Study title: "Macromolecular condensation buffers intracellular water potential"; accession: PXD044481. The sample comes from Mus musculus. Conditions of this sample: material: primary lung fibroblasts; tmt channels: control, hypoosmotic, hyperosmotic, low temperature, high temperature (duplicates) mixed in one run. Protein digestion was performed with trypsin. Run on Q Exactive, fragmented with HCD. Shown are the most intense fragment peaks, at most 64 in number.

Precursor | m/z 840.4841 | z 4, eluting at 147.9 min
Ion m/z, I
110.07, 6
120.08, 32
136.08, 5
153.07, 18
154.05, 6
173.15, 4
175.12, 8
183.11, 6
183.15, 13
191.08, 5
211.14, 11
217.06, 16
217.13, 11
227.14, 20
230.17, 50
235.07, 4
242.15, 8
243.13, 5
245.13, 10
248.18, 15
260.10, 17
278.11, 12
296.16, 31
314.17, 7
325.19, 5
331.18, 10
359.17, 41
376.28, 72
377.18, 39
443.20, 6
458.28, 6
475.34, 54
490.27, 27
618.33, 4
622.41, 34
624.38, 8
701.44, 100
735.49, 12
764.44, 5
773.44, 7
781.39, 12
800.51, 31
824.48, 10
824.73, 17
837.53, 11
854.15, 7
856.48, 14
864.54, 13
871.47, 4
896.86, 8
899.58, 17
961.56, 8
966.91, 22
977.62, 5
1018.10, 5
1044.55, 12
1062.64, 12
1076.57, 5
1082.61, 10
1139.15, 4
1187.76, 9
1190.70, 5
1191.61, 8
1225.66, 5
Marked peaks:
mz,ion
376.28,y1
475.34,y2
622.41,y3
735.49,y4
864.54,y5
977.62,y6
1187.76,y8
837.53,y10^2
896.86,y17^3
966.91,y19^3
227.14,b2
314.17,b3
296.16,b3-H2O
443.20,b4-H2O
824.48,precursor-CH4SO^4
325.19,internal-PLN
120.08,imm F
230.17,intact tag
824.73,precursor-CH4SO^4 13C
Top hit: [Acetyl]-ALSM[Oxidation]PLNGLK[TMT6plex]EEDK[TMT6plex]EPLIELFVK[TMT6plex]
How sure: 99%
Modifications: acetylation on the N-terminus, oxidation on M4, a TMT 6/10/11-plex tag on K10, a TMT 6/10/11-plex tag on K14 and a TMT 6/10/11-plex tag on K23
Theoretical neutral mass: 3357.9078 Da
Backbone bonds with an ion: 12 of 22
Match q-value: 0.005
Order not shown by the fragments: A1-L2, P5-L6, N7-D13, K14-E15, P16-L17